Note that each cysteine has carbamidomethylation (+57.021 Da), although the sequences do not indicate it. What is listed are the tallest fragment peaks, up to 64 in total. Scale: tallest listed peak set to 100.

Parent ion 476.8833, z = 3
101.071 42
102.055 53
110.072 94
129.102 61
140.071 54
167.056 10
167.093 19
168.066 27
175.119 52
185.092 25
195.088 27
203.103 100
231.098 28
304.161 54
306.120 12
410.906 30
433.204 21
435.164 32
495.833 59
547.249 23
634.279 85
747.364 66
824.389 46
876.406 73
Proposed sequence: TEQGHELSNEER
Estimated probability: 0.99
Also possible: none
Formula: C56H89N19O25 | Calculated monoisotopic mass: 1427.6277 Da | Precursor mass error: +0.3 ppm | Protein match: 14-3-3 protein beta/alpha (YWHAB, P31946) | Position in protein: 32-43 | Protein's organism: Homo sapiens | Specificity: one end was not made by the enzyme | Order not fixed by the main ion series: T1-E2, Q3-H5
Peak labels: 175.119 (y1), 304.161 (y2), 433.204 (y3), 547.249 (y4), 634.279 (y5), 747.364 (y6), 876.406 (y7), 231.098 (b2), 203.103 (a2), 167.093 (internal GH-CO), 195.088 (internal GH), 101.071 (Imm-Q), 102.055 (Imm-E), 110.072 (Imm-H)

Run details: Species: Homo sapiens. Conditions of this sample: material: neutrophil extracellular trap proteins (nuclease-released); treatment: PMA (phorbol 12-myristate 13-acetate); dose: 50 nM; time: 4 h stimulation; medium: RPMI 1640 with 2% human AB serum. Proteolysis: trypsin. The experiment used Q Exactive as its mass spectrometer.